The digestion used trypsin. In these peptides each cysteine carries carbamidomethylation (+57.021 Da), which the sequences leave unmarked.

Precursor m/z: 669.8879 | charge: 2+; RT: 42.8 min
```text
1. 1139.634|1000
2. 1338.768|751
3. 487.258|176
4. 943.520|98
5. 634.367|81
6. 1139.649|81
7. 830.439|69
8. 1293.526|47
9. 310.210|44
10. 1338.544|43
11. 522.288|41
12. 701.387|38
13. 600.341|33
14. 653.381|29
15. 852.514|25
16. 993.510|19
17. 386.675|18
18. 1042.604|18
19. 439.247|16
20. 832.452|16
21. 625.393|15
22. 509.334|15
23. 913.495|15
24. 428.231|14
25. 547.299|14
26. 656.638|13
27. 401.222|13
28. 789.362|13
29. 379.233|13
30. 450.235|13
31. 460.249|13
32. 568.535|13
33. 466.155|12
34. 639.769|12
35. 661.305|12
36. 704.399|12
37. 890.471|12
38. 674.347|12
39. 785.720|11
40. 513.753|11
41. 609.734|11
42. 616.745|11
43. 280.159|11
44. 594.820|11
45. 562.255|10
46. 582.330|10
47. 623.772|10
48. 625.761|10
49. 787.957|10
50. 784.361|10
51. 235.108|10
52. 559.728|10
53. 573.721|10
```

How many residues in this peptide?
Length: 12 residues.

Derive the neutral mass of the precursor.
1337.761 Da, obtained as 2 × (m/z − 1.00728).

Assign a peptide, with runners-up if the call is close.
AKPVLETLPGWK
Match confidence: high, 99%
Alternative assignments: n/a

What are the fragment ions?
487.258 y4
600.341 y5
701.387 y6
830.439 y7
943.520 y8
1042.604 y9
1139.649 y10
634.367 y11^2+
509.334 b5
852.514 b8
280.159 b3-NH3
379.233 b4-NH3
1338.768 p
310.210 internal PVL
653.381 internal PVLETL

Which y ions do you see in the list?
y4, y5, y6, y7, y8, y9, y10 and y11.

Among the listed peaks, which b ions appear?
b5 and b8.

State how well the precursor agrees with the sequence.
The deviation from the calculated m/z of 669.8926 is -7.1 ppm.

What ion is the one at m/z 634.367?
Peak at m/z 634.367, assigned y11^2+: the last 11 residues (KPVLETLPGWK), charge 2+.